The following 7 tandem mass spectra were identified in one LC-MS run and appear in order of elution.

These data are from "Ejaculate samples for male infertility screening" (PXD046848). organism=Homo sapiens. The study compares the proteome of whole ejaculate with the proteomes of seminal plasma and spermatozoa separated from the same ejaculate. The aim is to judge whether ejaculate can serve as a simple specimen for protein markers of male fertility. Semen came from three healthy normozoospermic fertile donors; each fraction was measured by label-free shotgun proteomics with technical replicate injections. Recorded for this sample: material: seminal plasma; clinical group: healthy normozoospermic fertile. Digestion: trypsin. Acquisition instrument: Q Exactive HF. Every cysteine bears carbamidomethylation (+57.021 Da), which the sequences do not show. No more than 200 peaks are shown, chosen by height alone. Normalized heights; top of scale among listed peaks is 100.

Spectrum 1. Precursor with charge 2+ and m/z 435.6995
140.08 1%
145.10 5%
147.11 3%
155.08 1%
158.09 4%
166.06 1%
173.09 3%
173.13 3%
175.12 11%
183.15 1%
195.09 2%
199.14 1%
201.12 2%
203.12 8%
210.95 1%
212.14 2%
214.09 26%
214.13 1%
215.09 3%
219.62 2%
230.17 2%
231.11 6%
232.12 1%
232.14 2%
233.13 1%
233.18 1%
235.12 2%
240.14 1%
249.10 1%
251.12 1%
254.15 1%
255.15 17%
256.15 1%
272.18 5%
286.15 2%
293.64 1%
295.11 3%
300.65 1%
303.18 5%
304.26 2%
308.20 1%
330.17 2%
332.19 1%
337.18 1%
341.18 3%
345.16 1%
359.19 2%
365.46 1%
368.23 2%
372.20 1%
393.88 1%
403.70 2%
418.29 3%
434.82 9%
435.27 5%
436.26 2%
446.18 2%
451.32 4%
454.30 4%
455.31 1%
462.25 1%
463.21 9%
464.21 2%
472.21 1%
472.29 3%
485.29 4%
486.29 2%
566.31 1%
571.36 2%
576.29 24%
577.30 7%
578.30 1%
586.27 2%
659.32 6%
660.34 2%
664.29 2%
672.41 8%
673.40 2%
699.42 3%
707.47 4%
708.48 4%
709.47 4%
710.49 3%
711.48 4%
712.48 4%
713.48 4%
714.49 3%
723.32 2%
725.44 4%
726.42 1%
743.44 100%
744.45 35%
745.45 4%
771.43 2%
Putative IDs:
1. FM(ox)LCAGR: strong
Molecular formula: C36H59N11O10S2
Error: -5.0 ppm
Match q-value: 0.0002
Source protein: Prostate-specific antigen (KLK3, P07288)
Location: 195-201
Stretches of unproven order: L3-C4
Peaks accounted for: 175.12 is y1, 232.14 is y2, 303.18 is y3, 576.29 is y5, 723.32 is y6, 295.11 is b2, 158.09 is y1-NH3, 286.15 is y3-NH3, 446.18 is y4-NH3, 659.32 is y6-CH4SO, 403.70 is parent-CH4SO++

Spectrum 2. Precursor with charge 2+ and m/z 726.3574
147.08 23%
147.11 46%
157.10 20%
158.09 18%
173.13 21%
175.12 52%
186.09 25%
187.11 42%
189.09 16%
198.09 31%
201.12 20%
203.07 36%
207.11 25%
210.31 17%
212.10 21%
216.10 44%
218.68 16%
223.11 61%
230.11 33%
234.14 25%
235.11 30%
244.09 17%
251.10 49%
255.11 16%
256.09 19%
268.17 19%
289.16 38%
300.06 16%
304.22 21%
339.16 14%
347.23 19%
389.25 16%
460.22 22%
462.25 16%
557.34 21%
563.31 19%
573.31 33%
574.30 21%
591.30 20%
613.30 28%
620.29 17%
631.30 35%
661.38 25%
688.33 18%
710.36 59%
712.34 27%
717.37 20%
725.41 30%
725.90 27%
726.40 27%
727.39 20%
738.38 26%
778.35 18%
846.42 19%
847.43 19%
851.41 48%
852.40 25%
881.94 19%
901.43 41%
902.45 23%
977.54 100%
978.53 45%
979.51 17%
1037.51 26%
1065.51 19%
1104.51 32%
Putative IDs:
1. SDQGSPGIFTDISK: very strong
Molecular formula: C62H98N16O24
Error: +4.3 ppm
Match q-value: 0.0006
Source protein: Ovochymase-2 (OVCH2, Q7RTZ1)
Location: 276-289
Stretches of unproven order: S1-D2, Q3-S5, P6-I8
Peaks accounted for: 147.11 is y1, 234.14 is y2, 347.23 is y3, 462.25 is y4, 563.31 is y5, 710.36 is y6, 977.54 is y9, 203.07 is b2

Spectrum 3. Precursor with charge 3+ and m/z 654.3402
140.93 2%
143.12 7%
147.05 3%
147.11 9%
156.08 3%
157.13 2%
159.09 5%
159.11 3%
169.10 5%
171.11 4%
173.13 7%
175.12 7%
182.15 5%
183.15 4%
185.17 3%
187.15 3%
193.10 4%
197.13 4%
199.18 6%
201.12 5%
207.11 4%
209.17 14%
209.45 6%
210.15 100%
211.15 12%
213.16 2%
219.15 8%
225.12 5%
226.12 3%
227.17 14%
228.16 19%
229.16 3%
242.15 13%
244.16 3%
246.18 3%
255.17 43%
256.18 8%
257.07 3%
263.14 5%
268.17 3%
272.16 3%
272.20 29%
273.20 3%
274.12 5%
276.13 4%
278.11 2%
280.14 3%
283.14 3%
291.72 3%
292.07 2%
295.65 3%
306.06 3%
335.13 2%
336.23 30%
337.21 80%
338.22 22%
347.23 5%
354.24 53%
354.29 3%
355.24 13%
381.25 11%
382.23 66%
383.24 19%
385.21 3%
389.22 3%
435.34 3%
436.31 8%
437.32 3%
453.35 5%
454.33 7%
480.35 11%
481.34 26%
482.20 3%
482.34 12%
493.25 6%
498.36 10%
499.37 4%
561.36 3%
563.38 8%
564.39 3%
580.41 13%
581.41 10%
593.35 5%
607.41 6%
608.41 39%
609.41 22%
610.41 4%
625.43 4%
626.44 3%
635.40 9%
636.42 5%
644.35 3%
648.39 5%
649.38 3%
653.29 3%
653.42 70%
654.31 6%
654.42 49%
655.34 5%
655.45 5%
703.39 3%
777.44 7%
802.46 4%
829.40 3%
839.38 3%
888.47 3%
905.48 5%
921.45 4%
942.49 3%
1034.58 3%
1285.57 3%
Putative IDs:
1. IQFSVGYNFQESTLTVK: strong
Molecular formula: C90H137N21O28
Error: +2.3 ppm
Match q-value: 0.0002
Source protein: Synaptotagmin-7 (SYT7, O43581)
Location: 139-155
Stretches of unproven order: I1-Q2, S4-F9, T13-L14
Peaks accounted for: 147.11 is y1, 246.18 is y2, 347.23 is y3, 561.36 is y5, 648.39 is y6, 777.44 is y7, 905.48 is y8, 242.15 is b2, 389.22 is b3, 888.47 is y8-NH3, 225.12 is b2-NH3

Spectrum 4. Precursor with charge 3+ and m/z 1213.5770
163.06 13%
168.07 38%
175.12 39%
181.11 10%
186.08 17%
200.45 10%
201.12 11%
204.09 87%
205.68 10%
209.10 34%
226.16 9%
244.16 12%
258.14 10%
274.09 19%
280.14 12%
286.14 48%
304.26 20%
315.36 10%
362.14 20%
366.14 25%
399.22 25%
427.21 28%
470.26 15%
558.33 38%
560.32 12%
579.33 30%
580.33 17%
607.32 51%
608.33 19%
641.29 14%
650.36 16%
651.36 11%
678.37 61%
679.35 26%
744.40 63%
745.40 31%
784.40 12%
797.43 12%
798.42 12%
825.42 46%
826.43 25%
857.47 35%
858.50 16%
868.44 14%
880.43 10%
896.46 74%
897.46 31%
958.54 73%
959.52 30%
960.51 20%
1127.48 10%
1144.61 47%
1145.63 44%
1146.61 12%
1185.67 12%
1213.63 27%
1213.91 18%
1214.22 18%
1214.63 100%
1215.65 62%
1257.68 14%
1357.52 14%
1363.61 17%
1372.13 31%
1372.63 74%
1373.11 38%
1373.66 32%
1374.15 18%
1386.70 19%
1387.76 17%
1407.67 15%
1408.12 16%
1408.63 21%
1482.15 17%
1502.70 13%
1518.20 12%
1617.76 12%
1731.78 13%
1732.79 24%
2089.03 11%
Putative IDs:
1. DGLLAHAFAPGTGVGGDSHFDDDELWTLGEGQVVR: strong
Molecular formula: C160H236N44O54
Error: +0.5 ppm
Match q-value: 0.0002
Source protein: 72 kDa type IV collagenase (MMP2, P08253)
Location: 188-222
Stretches of unproven order: D1-L3, P10-E24, G29-E30, G31-V34
Peaks accounted for: 175.12 is y1, 558.33 is y5, 744.40 is y7, 857.47 is y8, 958.54 is y9, 1144.61 is y10, 1257.68 is y11, 1372.13 is y26++, 1407.67 is y27++, 286.14 is b3, 399.22 is b4, 470.26 is b5, 607.32 is b6, 678.37 is b7, 825.42 is b8, 896.46 is b9, 1732.79 is b34++, 1363.61 is y26-NH3++, 258.14 is a3, 579.33 is a6, 650.36 is a7, 797.43 is a8, 181.11 is internal AH-CO, 209.10 is internal AH, 280.14 is internal AHA, 580.33 is a6 iso1, 608.33 is b6 iso1, 651.36 is a7 iso1, 745.40 is y7 iso1, 897.46 is b9 iso1, 1372.63 is y26++ iso1

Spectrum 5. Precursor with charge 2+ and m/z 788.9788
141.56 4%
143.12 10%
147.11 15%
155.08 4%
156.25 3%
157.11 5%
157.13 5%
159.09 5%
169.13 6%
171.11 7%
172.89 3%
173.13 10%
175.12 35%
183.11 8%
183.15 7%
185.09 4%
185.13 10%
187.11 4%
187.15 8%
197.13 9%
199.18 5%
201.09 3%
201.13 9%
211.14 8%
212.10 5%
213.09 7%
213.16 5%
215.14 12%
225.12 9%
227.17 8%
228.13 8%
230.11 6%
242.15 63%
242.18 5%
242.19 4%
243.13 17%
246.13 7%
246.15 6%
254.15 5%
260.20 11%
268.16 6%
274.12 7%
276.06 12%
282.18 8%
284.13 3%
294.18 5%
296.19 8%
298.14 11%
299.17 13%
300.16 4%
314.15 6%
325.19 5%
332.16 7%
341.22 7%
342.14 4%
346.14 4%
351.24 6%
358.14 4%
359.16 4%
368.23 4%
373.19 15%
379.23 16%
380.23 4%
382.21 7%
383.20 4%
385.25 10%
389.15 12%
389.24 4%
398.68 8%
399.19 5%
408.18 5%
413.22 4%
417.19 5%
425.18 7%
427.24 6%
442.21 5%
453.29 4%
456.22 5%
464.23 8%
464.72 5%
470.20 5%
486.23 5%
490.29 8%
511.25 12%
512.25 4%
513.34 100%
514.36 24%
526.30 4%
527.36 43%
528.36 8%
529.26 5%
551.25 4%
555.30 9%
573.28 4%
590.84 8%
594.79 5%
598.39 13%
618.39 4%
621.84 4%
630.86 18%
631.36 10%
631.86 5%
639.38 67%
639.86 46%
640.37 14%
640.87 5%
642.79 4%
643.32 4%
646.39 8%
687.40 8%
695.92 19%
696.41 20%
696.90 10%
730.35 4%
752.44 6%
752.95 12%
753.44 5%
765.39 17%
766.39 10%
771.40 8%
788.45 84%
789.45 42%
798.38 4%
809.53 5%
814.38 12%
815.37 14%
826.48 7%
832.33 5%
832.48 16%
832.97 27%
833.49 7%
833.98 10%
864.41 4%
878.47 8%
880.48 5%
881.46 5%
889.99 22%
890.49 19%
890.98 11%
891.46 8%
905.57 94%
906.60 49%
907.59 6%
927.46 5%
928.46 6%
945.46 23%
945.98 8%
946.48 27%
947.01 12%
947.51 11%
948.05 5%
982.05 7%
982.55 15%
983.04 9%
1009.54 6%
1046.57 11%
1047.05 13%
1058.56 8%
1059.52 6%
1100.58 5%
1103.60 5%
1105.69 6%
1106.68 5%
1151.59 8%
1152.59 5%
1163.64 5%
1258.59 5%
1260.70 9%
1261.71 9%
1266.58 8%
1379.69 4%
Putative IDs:
1. LQMVTVPPIAPGILK: very strong
Molecular formula: C74H129N17O18S
Error: +0.5 ppm
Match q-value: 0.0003
Source protein: Protein DOP1B (DOP1B, Q9Y3R5)
Location: 850-864
Stretches of unproven order: L1-Q2, T5-V6, P7-I9, P11-I13
Peaks accounted for: 147.11 is y1, 260.20 is y2, 527.36 is y5, 598.39 is y6, 905.57 is y9, 453.29 is y9++, 1105.69 is y11, 242.15 is b2, 373.19 is b3, 242.19 is y2-H2O, 225.12 is b2-NH3, 555.30 is b5-H2O, 528.36 is y5 iso1

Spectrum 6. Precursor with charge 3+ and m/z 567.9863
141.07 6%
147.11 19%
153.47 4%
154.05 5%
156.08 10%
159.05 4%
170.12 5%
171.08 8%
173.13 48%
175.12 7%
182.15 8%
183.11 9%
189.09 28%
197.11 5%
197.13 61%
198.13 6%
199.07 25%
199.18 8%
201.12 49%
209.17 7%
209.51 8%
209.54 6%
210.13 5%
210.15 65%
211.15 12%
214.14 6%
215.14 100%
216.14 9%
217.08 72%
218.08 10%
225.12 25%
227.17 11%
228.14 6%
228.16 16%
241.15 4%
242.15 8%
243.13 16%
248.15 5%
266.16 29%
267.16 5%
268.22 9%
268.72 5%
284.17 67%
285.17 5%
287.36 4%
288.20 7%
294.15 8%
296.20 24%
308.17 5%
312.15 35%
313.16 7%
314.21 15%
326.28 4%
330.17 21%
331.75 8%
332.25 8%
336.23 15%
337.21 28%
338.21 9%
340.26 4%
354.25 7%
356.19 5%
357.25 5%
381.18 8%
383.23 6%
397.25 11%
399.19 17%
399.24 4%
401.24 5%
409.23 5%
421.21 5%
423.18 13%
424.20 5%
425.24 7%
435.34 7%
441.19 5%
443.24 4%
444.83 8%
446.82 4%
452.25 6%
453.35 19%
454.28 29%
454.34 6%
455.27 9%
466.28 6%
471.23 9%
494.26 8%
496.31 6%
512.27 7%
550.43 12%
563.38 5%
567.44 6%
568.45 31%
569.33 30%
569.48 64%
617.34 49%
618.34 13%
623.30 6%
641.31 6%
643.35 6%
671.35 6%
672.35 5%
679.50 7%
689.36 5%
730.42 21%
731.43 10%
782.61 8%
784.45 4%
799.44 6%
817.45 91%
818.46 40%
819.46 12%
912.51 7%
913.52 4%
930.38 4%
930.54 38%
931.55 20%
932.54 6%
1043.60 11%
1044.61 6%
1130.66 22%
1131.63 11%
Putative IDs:
1. ELSELSLLSLYGIHK: very strong
Molecular formula: C78H128N18O24
Error: +1.3 ppm
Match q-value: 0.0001
Source protein: Prostatic acid phosphatase (ACP3, P15309)
Location: 237-251
Stretches of unproven order: E1-L2, E4-L5, S6-L7
Peaks accounted for: 147.11 is y1, 284.17 is y2, 397.25 is y3, 454.28 is y4, 617.34 is y5, 730.42 is y6, 817.45 is y7, 409.23 is y7++, 930.54 is y8, 1130.66 is y10, 243.13 is b2, 330.17 is b3, 799.44 is y7-H2O, 912.51 is y8-H2O, 225.12 is b2-H2O, 312.15 is b3-H2O, 441.19 is b4-H2O, 641.31 is b6-H2O, 215.14 is a2, 296.20 is internal LSL-H2O, 314.21 is internal LSL, 401.24 is internal SLLS, 471.23 is internal YGIH, 216.14 is a2 iso1, 313.16 is b3-H2O iso1, 618.34 is y5 iso1, 818.46 is y7 iso1, 819.46 is y7 iso2, 913.52 is y8-H2O iso1, 931.55 is y8 iso1, 932.54 is y8 iso2

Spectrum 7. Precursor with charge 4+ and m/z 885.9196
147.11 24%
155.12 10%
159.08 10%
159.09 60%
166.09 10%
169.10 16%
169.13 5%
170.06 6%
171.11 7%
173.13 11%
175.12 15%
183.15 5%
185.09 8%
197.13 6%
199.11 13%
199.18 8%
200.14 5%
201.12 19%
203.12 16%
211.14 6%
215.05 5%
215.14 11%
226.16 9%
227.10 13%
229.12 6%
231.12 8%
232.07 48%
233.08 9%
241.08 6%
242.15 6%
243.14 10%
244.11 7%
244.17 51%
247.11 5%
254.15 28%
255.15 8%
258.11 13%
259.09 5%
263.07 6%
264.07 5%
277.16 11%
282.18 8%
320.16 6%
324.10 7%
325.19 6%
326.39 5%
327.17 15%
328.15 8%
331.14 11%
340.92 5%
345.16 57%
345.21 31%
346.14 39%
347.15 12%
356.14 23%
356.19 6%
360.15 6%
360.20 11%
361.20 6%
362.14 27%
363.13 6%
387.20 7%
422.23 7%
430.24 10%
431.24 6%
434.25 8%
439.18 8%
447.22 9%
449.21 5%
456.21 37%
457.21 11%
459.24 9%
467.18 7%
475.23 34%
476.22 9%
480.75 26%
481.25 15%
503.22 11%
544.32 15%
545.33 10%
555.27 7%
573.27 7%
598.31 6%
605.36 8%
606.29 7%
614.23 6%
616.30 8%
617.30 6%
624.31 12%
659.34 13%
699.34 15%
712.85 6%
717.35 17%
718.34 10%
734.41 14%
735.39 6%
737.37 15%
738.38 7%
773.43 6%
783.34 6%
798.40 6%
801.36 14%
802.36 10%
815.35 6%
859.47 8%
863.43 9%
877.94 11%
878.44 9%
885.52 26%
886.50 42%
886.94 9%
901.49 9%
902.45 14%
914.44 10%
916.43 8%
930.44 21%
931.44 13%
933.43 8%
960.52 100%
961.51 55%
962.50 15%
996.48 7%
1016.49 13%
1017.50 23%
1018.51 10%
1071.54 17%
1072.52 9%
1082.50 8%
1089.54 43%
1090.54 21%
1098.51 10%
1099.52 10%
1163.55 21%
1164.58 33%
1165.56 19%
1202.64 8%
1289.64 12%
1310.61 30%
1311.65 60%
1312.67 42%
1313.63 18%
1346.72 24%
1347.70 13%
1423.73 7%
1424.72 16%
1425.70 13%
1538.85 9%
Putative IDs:
1. VM(ox)DLPTQEPALGTTCYASGWGSIEPEEFLTPK: strong
Molecular formula: C157H238N36O53S2
Error: +0.5 ppm
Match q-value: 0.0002
Source protein: Prostate-specific antigen (KLK3, P07288)
Location: 138-169
Stretches of unproven order: V1-M2, P5-E8, P9-A10, G12-S22, P25-E26, F28-L29
Peaks accounted for: 147.11 is y1, 244.17 is y2, 345.21 is y3, 605.36 is y5, 734.41 is y6, 960.52 is y8, 480.75 is y8++, 1089.54 is y9, 1202.64 is y10, 1165.56 is y21++, 247.11 is b2, 362.14 is b3, 475.23 is b4, 930.44 is b8, 1098.51 is b10, 226.16 is y2-H2O, 1071.54 is y9-H2O, 1072.52 is y9-NH3, 1425.70 is y26-H2O++, 447.22 is a4, 242.15 is internal ALG, 282.18 is internal PAL, 327.17 is internal PTQ, 331.14 is internal SGW, 356.14 is internal EPE, 363.13 is internal TTC, 456.21 is internal PTQE, 616.30 is internal PEEFL, 717.35 is internal PEEFLT, 159.09 is W immonium, 457.21 is internal PTQE iso1, 476.22 is b4 iso1, 481.25 is y8++ iso1, 617.30 is internal PEEFL iso1, 931.44 is b8 iso1, 1090.54 is y9 iso1